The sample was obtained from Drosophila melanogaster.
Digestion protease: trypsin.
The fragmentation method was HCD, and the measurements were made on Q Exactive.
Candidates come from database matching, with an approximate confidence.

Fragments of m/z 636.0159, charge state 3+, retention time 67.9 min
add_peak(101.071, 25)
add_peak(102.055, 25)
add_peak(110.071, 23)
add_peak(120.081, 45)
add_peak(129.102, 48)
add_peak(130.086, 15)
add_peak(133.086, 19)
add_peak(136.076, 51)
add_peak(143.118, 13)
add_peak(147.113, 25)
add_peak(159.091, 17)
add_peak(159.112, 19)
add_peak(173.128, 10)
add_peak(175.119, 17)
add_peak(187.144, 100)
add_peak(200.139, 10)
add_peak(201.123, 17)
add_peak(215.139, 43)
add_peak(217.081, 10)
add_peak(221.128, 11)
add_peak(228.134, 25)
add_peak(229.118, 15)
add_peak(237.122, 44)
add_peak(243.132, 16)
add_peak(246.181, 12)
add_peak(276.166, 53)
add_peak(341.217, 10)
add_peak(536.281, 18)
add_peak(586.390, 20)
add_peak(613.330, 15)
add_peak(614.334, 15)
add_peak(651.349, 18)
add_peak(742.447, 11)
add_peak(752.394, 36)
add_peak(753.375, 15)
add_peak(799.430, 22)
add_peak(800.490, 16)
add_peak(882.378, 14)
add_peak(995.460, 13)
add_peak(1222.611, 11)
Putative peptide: TIAVGNKEDLITFIDTR (0.90)
PTMs: none; Molecular formula: C84H140N22O28; Calculated monoisotopic mass: 1905.0207 Da; Precursor error: +2.7 ppm; Backbone bonds with an ion: 5 of 16; Source protein: GM21396p (tex, Q8MSF3); Taxon: Drosophila melanogaster; Observed mass: 1905.026 Da
Ions assigned: 187.14 a2, 276.17 y2, 120.08 F immonium, 215.14 b2, 752.39 y6, 228.13 int AVG, 102.06 E immonium, 651.35 y5, 175.12 y1, 341.22 int IAVG